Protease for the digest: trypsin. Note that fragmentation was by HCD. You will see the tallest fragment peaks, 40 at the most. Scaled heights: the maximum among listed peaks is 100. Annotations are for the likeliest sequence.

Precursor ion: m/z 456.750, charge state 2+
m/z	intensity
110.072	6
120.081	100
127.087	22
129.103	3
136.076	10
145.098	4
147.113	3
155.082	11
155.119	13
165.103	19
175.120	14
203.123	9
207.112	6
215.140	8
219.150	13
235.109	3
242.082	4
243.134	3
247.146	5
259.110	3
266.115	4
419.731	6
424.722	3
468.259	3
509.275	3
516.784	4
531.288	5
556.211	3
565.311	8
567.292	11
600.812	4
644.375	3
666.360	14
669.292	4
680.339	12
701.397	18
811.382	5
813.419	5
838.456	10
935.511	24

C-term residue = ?
R, that is, arginine.

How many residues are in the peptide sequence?
Peptide length = 8 residues.

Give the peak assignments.
175.120 → y1
567.292 → y5
666.360 → y6
247.146 → b2
219.150 → a2
207.112 → YA-CO internal
235.109 → YA internal
120.081 → immonium F
136.076 → immonium Y

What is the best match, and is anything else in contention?
1. VFVGTYAR 99%
Further peaks fit a co-eluting peptide: FQGPPHGIQVER, 3+, precursor 455.57. Ions: y4 531.288, y5 644.375, y6 701.397, y7 838.456, y8 935.511